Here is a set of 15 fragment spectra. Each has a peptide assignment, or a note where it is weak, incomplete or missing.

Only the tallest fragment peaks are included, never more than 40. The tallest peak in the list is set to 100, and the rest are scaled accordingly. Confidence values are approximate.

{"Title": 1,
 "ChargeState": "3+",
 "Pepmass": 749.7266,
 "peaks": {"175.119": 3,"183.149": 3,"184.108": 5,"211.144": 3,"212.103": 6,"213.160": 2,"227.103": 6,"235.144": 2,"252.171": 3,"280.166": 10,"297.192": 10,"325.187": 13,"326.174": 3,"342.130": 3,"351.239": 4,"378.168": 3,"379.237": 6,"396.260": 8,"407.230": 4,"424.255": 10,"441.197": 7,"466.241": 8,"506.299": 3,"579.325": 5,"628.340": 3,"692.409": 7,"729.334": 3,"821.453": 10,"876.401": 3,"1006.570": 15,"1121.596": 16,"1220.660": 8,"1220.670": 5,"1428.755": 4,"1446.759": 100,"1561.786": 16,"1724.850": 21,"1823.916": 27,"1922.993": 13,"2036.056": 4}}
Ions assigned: y1 +R (175.119) | y4 +SGF (466.241) | y5 +I (579.325) | y6 +L (692.409) | y7 +E (821.453) | y9 +GK (1006.570) | y10 +D (1121.596) | y11 +V (1220.660) | y13 +PE (1446.759) | y14 +D (1561.786) | y15 +Y (1724.850) | y16 +V (1823.916) | y17 +V (1922.993) | y18 +L (2036.056) | b2 +(+57.02)-GP (212.103) | b3 +L (325.187) | b4 +V (424.255) | y13-H2O (1428.755) | a2 (184.108) | a3 (297.192) | a4 (396.260) | PL-CO internal (183.149) | PL internal (211.144) | LV internal (213.160) | PE internal (227.103) | PEV internal (326.174) | DPE internal (342.130) | VYD internal (378.168) | DPEV internal (441.197)
Interpretation: (+57.02)-GPLVVYDPEVDGKELISGFR (more likely than not, 65%)

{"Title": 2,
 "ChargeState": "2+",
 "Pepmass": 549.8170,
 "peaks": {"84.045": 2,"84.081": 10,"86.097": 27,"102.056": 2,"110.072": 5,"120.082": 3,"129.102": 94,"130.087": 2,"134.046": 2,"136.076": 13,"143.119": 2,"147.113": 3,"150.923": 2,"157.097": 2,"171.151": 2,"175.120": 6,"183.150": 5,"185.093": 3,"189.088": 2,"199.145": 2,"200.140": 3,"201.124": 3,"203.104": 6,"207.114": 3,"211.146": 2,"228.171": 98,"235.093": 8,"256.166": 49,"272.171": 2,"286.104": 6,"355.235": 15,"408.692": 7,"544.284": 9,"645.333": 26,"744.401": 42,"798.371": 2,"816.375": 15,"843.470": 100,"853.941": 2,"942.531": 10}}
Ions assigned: y1 +R (175.120) | y2 +P (272.171) | y6 (544.284) | y7 +T (645.333) | y8 +V (744.401) | y9 +V (843.470) | y10 +V (942.531) | b1 +(+57.02)-V (157.097) | b2 +V (256.166) | b3 +V (355.235) | a1 (129.102) | a2 (228.171) | VV-CO internal (171.151) | VV internal (199.145) | VT internal (201.124)
Interpretation: (+57.02)-VVVVTGASGPR (highly likely, 85%)
Formula: C47H83N15O15
Species: Verticillium dahliae

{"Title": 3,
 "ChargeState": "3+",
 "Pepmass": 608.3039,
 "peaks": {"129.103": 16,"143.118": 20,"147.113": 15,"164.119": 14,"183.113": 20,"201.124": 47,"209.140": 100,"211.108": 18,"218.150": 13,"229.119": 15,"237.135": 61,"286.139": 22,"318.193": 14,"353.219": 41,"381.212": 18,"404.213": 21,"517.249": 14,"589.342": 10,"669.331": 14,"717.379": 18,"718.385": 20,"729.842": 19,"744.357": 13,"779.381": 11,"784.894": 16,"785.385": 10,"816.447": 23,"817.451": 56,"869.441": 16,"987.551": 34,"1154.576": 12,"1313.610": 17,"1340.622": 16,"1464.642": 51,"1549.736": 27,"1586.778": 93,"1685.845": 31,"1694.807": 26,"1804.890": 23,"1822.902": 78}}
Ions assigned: y1 +K (147.113) | y11 (1154.576) | y14²⁺ +FGE (744.357) | y15 +V (1586.778) | y16 +V (1685.845) | b2 +HV (237.135) | b6 (669.331) | b14 (1464.642) | y1-H2O (129.103) | y15-H2O²⁺ (784.894) | y15-NH3²⁺ (785.385) | b3-H2O (318.193) | a2 (209.140) | p (1822.902) | SL-H2O internal (183.113) | SL internal (201.124) | EV-H2O internal (211.108) | EV internal (229.119) | GEV internal (286.139)
Interpretation: HVVFGEVADASSLNIVK with a calcium ion in place of two protons (+37.947 Da); the site is not settled (about even, 40%)

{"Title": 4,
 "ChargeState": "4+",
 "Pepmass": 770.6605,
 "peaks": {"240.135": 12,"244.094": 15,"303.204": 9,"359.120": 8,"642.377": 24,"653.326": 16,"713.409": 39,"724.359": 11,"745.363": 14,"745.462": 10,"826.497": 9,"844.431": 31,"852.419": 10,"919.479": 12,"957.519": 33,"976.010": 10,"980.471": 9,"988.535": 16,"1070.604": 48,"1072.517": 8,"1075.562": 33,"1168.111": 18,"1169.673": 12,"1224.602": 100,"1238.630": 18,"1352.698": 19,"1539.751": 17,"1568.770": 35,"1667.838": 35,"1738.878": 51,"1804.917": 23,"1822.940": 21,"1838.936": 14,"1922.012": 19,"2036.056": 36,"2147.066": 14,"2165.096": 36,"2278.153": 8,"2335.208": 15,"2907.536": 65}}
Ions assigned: y5 (653.326) | y6 +A (724.359) | y7 +Q (852.419) | y8 +Q (980.471) | y10 +PF (1224.602) | y11 +K (1352.698) | y13 +SE (1568.770) | y14 +V (1667.838) | y15 +A (1738.878) | y16²⁺ +V (919.479) | y17²⁺ +L (976.010) | y27 (2907.536)
Interpretation: ATPDGLGPHAVLLVAVSEKPFQQASEYVR (highly likely, 90%)
Formula: C139H219N37O42
Species: Verticillium dahliae

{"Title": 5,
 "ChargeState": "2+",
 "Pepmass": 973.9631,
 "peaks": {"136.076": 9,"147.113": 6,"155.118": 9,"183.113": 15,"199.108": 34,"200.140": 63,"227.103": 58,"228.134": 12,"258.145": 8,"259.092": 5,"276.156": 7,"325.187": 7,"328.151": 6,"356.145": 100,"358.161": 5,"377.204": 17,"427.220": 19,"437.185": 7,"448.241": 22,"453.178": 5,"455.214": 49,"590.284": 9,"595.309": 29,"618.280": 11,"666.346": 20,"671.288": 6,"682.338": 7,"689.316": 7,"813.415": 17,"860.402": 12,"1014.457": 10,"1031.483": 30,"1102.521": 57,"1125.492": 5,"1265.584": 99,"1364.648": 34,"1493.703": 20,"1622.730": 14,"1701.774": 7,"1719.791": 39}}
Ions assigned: y1 +K (147.113) | y2 +E (276.156) | y3 +T (377.204) | y4 +A (448.241) | y5 +F (595.309) | y6 +A (666.346) | y7 +F (813.415) | y8 +W(+31.99) (1031.483) | y9 +A (1102.521) | y10 +Y (1265.584) | y11 +V (1364.648) | y12 +E (1493.703) | y13 +E (1622.730) | y14 +P (1719.791) | y14²⁺ (860.402) | b2 +NL (228.134) | b3 +P (325.187) | b6 +EEV (682.338) | y2-H2O (258.145) | y8-NH3 (1014.457) | y14-H2O (1701.774) | a2 (200.140) | PE-CO internal (199.108) | PE internal (227.103) | EE internal (259.092) | PEE internal (356.145) | EEV internal (358.161) | AW(+31.99)F internal (437.185) | YAW(+31.99) internal (453.178) | PEEV internal (455.214) | PEEVY internal (618.280) | PEEVYA internal (689.316) | imm. Y (136.076)
Interpretation: NLPEEVYAW(+31.99)FAFATEK (highly likely, 90%)
Formula: C92H127N19O28
Species: Verticillium dahliae

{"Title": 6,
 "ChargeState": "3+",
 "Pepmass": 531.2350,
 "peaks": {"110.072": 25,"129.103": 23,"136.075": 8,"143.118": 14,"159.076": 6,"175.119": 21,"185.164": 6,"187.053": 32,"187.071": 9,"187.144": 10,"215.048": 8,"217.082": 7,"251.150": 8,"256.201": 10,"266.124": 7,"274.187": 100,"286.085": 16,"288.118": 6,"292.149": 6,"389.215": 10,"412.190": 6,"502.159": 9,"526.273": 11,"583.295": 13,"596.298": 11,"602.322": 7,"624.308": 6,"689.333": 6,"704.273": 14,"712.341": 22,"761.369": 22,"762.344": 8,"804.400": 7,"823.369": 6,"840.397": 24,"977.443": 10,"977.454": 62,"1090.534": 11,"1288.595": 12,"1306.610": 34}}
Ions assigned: y1 +R (175.119) | y2 +V (274.187) | y3 +D (389.215) | y4 +H (526.273) | y5 +G (583.295) | y5²⁺ (292.149) | y6 +E (712.341) | y7 +Q (840.397) | y8 +H (977.454) | y9 +I (1090.534) | y10²⁺ +T (596.298) | y11 +D (1306.610) | y12²⁺ +A (689.333) | b2 +C(+39.99)A (215.048) | b3 +A (286.085) | b5 +DT (502.159) | y7-NH3 (823.369) | y7-NH3²⁺ (412.190) | y11-H2O (1288.595) | a2 (187.053) | AD-CO internal (159.076) | AD internal (187.071) | DT internal (217.082) | IH internal (251.150) | HQ internal (266.124) | ADT internal (288.118) | imm. H (110.072)
Interpretation: C(+39.99)AADTIHQEGHDVR (more likely than not, 75%)

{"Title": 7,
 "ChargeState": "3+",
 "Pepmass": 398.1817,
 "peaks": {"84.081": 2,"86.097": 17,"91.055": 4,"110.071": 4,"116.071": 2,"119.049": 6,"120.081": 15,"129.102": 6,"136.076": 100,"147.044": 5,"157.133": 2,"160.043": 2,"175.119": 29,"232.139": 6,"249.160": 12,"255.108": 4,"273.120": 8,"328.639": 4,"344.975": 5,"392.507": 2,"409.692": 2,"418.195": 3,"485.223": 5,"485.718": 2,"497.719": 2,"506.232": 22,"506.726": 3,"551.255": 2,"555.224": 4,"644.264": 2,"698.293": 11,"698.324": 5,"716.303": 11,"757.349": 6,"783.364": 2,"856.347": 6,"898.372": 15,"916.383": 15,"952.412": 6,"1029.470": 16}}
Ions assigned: y1 +R (175.119) | y6 (716.303) | y8 +AE (916.383) | y9 +L (1029.470) | y6-H2O (698.293) | y8-H2O (898.372) | y9-H2O²⁺ (506.232) | y9-NH3²⁺ (506.726) | a2 (249.160) | p-NH3³⁺ (392.507) | imm. L/I (86.097) | imm. F (120.081) | imm. Y (136.076)
Interpretation: YLAEFAIGDR plus a calcium ion in place of two protons (+37.947 Da), site not determined (less likely, 30%)

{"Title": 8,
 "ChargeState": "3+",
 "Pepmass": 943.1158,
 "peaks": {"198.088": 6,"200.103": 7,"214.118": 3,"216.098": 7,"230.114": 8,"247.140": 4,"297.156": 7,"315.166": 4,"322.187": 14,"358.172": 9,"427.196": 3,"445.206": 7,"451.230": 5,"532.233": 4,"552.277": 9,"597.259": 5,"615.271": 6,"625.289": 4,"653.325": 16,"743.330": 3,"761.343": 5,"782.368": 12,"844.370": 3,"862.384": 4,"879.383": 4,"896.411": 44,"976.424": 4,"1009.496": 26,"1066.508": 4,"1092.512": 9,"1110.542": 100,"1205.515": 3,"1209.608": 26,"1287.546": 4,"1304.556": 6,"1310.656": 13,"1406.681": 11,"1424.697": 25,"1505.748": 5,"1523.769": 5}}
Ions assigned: y2 +FR (322.187) | y3 +E (451.230) | y4 +T (552.277) | y5 +T (653.325) | y6 +E (782.368) | y7 +N (896.411) | y8 +L (1009.496) | y9 +T (1110.542) | y10 +V (1209.608) | y11 +T (1310.656) | y12 +N (1424.697) | y13 +V (1523.769) | b3 +SAA (230.114) | b4 +Q (358.172) | b5 +S (445.206) | b6 +S (532.233) | b8 +TQ (761.343) | b9 +T (862.384) | b10 +N (976.424) | y7-NH3 (879.383) | y12-H2O (1406.681) | y13-H2O (1505.748) | b5-H2O (427.196) | b7-H2O (615.271) | b8-H2O (743.330) | b14-NH3 (1287.546) | QS-H2O internal (198.088) | AQ internal (200.103) | VN internal (214.118) | QS internal (216.098) | VNT-H2O internal (297.156) | VNT internal (315.166)
Interpretation: SAAQSSTQTNN(+0.98)GGVVNTVTLNETTEFR (highly likely, 90%)
Formula: C115H187N35O48
Species: Verticillium dahliae

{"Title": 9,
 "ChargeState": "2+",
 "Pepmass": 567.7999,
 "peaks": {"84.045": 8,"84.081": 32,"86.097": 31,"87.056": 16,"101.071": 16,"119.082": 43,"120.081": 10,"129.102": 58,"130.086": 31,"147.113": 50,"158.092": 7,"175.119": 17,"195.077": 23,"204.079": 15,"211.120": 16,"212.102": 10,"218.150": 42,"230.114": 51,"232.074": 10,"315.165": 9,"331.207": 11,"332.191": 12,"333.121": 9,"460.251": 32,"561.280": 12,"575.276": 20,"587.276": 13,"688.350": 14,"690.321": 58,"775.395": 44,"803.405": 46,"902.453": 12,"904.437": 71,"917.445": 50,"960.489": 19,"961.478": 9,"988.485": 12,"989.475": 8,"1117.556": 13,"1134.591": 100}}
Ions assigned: y1 +K (147.113) | y2 +A (218.150) | y3 +N (332.191) | b4 (561.280) | b5 +E (690.321) | b6 +L (803.405) | b7 +N (917.445) | b8 +A (988.485) | y1-H2O (129.102) | y1-NH3 (130.086) | y3-NH3 (315.165) | b2-NH3 (211.120) | a8 (960.489) | p (1134.591) | imm. E-H2O (84.045) | imm. K-NH3 (84.081) | imm. L/I (86.097) | imm. N (87.056) | imm. F (120.081)
Interpretation: ARFE(+57.02)ELNAK (about even, 45%) / (+57.02)-ARFEELNAK (less likely, 10%)
The site of the modification is ambiguous.

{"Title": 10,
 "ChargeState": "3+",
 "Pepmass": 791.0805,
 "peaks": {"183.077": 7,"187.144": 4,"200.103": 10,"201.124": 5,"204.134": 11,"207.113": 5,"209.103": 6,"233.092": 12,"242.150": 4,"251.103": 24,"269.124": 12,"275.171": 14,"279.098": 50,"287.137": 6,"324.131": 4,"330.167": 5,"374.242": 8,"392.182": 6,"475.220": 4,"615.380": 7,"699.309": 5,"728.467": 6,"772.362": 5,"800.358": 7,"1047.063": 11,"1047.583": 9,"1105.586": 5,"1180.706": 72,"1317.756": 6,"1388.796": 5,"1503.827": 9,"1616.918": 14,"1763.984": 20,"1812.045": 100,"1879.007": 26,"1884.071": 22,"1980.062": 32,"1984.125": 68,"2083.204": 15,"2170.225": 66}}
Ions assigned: y2 +GK (204.134) | y3 +A (275.171) | y4 +V (374.242) | y6 +LQ (615.380) | y7 +L (728.467) | y13 (1180.706) | y14 +H (1317.756) | y15 +A (1388.796) | y16 +D (1503.827) | y17 +L (1616.918) | y18 +F (1763.984) | y19 +D (1879.007) | y20 +T (1980.062) | b2 +YD (279.098) | b3 +L (392.182) | b4-H2O (475.220) | a2 (251.103) | GAA internal (200.103) | AH internal (209.103) | LQ internal (242.150) | DAH internal (324.131) | DLT internal (330.167)
Interpretation: YDLTDFLDAHPGGAAVLLQVAGK (almost certain, 99%)
Formula: C108H167N27O33

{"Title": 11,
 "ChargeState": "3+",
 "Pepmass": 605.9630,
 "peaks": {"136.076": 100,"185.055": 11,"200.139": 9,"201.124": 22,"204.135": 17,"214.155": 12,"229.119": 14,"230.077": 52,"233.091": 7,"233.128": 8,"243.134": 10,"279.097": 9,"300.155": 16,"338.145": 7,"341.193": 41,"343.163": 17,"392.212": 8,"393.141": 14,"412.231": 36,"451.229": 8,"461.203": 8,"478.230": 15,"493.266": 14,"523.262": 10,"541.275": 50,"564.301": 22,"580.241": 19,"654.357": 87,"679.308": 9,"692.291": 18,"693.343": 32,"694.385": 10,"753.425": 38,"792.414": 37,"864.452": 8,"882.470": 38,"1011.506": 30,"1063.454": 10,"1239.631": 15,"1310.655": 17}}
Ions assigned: y2 +GK (204.135) | y3 +H (341.193) | y4 +A (412.231) | y5 +E (541.275) | y6 +L (654.357) | y7 +V (753.425) | y8 +E (882.470) | y9 +E (1011.506) | y11 +DL (1239.631) | y12 +A (1310.655) | b2 +YN(+0.98) (279.097) | b3 +N (393.141) | b6 +IAD (692.291) | b9 +LEE (1063.454) | y5-H2O (523.262) | y8-H2O (864.452) | DL-CO internal (201.124) | DL internal (229.119) | N(+0.98)N internal (230.077) | LE internal (243.134) | IAD internal (300.155) | EAH internal (338.145) | N(+0.98)NI internal (343.163) | LEAH internal (451.229) | imm. Y (136.076)
Interpretation: YN(+0.98)NIADLEEVLEAHGK (highly likely, 95%)
Formula: C79H122N20O29
Species: Verticillium dahliae

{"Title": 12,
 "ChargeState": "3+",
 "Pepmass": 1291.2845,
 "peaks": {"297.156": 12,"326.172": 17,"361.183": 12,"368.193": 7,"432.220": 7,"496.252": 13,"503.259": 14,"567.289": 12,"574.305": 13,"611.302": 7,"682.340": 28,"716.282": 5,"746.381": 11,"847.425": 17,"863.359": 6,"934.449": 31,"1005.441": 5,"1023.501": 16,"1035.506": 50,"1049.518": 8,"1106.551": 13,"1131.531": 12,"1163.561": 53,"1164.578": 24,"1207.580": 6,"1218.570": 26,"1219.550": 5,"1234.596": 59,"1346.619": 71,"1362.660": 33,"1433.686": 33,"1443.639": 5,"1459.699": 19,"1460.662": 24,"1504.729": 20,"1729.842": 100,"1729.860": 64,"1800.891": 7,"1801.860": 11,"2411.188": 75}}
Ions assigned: y3 +DAR (361.183) | y4 +A (432.220) | y5 +A (503.259) | y6 +A (574.305) | y8 +TA (746.381) | y9 +T (847.425) | y10 +S (934.449) | y11 +T (1035.506) | y12 +A (1106.551) | y13 +G (1163.561) | y14 +A (1234.596) | y15 +Q (1362.660) | y16 +A (1433.686) | y17 +A (1504.729) | y19 +PQ (1729.842) | y20 +A (1800.891) | y26 (2411.188) | b7 (863.359) | b9 +AA (1005.441) | b13 (1460.662) | b13-NH3 (1443.639) | APQ internal (297.156) | PEV internal (326.172) | APQA internal (368.193) | PQAAQ internal (496.252) | PQAAQA internal (567.289) | PEVN(+0.98)GL internal (611.302)
Interpretation: FADDDWLAANDLLPEVN(+0.98)GLAPQAAQAGATSTTAAAADAR as its M+1 isotope (highly likely, 90%)
Formula: C166H256N46O61
Species: Verticillium dahliae

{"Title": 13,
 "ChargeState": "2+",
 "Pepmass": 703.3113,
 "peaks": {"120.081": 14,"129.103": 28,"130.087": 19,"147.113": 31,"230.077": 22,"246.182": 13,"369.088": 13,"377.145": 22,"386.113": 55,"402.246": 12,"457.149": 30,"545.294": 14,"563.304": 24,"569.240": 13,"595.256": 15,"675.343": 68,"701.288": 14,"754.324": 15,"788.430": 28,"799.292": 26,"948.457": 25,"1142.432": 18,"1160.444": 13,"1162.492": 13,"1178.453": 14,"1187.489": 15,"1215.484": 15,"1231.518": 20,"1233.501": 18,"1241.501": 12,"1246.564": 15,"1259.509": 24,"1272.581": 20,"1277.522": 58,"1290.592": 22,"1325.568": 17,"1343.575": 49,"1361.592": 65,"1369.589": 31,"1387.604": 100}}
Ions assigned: y1 +K (147.113) | y2 +V (246.182) | y5 +EST (563.304) | y11 (1290.592) | b2 +DN (230.077) | b3 +F (377.145) | b10 (1160.444) | b11 +V (1259.509) | y1-H2O (129.103) | y1-NH3 (130.087) | y5-H2O (545.294) | y11-H2O (1272.581) | b10-H2O (1142.432) | b11-H2O (1241.501) | a11 (1231.518) | imm. F (120.081)
Interpretation: DNFVITDESTVK plus a calcium ion in place of two protons (+37.947 Da), site not determined (highly likely, 90%)

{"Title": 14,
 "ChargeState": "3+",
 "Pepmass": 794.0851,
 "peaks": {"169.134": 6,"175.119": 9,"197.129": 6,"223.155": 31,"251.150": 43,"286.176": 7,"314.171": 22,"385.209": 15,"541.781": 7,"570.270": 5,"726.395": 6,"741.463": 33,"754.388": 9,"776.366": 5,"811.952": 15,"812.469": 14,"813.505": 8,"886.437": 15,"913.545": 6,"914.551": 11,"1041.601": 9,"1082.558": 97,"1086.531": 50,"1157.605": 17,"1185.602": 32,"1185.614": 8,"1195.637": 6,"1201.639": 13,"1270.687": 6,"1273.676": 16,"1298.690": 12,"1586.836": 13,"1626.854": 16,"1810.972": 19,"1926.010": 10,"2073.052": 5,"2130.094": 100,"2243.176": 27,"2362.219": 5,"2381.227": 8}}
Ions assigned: no ion series assigned
Interpretation: unidentified

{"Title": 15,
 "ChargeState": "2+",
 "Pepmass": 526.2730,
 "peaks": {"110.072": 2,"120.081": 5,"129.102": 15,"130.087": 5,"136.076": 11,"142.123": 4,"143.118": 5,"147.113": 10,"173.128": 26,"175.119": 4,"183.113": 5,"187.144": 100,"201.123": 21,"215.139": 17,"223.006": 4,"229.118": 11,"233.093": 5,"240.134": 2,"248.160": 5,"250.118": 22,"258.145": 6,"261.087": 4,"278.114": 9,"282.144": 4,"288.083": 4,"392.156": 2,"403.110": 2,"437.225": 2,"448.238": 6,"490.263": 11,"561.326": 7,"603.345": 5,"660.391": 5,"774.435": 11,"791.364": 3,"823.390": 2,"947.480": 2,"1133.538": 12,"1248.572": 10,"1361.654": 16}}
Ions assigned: y1 +K (147.113) | y2 +T (248.160) | y4 +AE (448.238) | y5 +I (561.326) | y6 +V (660.391) | y7 +N (774.435) | b2 +NY (278.114) | b3 +N (392.156) | y1-H2O (129.102) | y1-NH3 (130.087) | b2-NH3 (261.087) | a2 (250.118) | YNVI internal (490.263) | imm. Y (136.076)
Interpretation: NYNVIAETK (almost certain, 99%)
Formula: C46H74N12O16
Species: Verticillium dahliae

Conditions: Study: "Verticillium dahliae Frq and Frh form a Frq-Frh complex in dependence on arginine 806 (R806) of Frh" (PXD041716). Species: Verticillium dahliae JR2. Digestion protease: trypsin. Measured on Q Exactive HF. Fragment peaks have been charge-reduced to 1+ wherever their charge could be determined.